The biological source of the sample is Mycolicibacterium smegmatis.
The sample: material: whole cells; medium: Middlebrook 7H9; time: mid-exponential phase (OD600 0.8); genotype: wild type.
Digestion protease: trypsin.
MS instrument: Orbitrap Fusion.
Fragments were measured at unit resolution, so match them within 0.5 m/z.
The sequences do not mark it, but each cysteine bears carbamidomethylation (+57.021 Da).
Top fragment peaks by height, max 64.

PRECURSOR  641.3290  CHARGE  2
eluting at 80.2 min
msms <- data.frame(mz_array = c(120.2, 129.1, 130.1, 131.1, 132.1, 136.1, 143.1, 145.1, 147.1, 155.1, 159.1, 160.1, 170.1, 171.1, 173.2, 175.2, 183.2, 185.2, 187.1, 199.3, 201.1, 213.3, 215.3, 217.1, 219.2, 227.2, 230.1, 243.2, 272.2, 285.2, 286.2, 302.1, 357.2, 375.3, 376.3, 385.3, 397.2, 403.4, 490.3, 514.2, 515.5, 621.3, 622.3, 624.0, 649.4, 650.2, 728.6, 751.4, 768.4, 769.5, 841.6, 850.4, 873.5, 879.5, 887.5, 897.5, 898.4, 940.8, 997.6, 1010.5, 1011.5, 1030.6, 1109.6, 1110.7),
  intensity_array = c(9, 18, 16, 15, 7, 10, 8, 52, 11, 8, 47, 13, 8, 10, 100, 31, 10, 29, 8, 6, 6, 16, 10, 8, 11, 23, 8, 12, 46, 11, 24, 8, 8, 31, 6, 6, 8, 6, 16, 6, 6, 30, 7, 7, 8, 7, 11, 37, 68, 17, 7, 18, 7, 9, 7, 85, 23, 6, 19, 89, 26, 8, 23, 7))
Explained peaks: 175.2 (y(1)); 375.3 (y(3)); 490.3 (y(4)); 621.3 (y(5)); 768.4 (y(6)); 897.5 (y(7)); 1010.5 (y(8)); 1109.6 (y(9)); 173.2 (b(2)); 272.2 (b(3)); 385.3 (b(4)); 514.2 (b(5)); 751.4 (y(6)-NH3); 155.1 (b(2)-H2O); 145.1 (a(2)); 879.5 (a(8) or y(7)-H2O); 120.2 (imm F); 376.3 (y(3) 13C); 622.3 (y(5) 13C); 769.5 (y(6) 13C); 898.4 (y(7) 13C); 1011.5 (y(8) 13C); 1110.7 (y(9) 13C)
Peptide call: TAVLEFMDTVR
Match confidence: almost certain, 99%
Lower-ranked matches: none in contention
Mods: none; Elemental formula: C56H92N14O18S; Calculated mass: 1280.6435 Da; Explained intensity: 60%; Protein: Nucleoside triphosphate pyrophosphohydrolase (mazG, A0R3C4); Measured neutral mass: 1280.643 Da; Order not fixed by the main ion series: T1-A2, T9-V10